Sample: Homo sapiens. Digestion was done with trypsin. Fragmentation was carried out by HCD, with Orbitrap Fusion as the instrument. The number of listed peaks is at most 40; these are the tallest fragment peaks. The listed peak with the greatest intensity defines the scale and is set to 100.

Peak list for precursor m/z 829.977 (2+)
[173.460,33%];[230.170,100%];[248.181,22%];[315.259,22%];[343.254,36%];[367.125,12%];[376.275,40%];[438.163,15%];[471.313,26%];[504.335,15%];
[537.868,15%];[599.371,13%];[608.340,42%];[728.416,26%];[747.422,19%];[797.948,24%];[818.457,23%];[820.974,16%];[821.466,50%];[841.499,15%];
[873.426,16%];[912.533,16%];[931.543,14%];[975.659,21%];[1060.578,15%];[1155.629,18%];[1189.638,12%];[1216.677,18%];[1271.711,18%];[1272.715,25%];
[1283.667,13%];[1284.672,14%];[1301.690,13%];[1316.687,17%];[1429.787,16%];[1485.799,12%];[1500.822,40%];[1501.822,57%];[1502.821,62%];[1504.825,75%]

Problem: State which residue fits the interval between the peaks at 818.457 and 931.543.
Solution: The spacing of 113.086 matches leucine or isoleucine (L/I), whose residue mass is 113.084.

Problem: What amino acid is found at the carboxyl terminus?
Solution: K, that is, lysine.

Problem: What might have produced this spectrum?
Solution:
1) [+229.1629]-LQQELANEQK[+229.1629] - 99%

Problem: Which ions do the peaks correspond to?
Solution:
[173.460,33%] unknown;[230.170,100%] intact tag;[248.181,22%] unknown;[315.259,22%] a1;[343.254,36%] b1;[367.125,12%] unknown;[376.275,40%] y1;[438.163,15%] unknown;[471.313,26%] b2;[504.335,15%] y2;
[537.868,15%] unknown;[599.371,13%] b3;[608.340,42%] unknown;[728.416,26%] b4;[747.422,19%] y4;[797.948,24%] unknown;[818.457,23%] y5;[820.974,16%] p-H2O++;[821.466,50%] p-NH3++;[841.499,15%] b5;
[873.426,16%] unknown;[912.533,16%] b6;[931.543,14%] y6;[975.659,21%] unknown;[1060.578,15%] y7;[1155.629,18%] b8;[1189.638,12%] unknown;[1216.677,18%] unknown;[1271.711,18%] unknown;[1272.715,25%] unknown;
[1283.667,13%] b9;[1284.672,14%] b9 isotope;[1301.690,13%] unknown;[1316.687,17%] y9;[1429.787,16%] unknown;[1485.799,12%] unknown;[1500.822,40%] unknown;[1501.822,57%] unknown;[1502.821,62%] unknown;[1504.825,75%] unknown

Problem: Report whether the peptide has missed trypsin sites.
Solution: Zero missed sites.

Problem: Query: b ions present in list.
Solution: b1, b2, b3, b4, b5, b6, b8 and b9.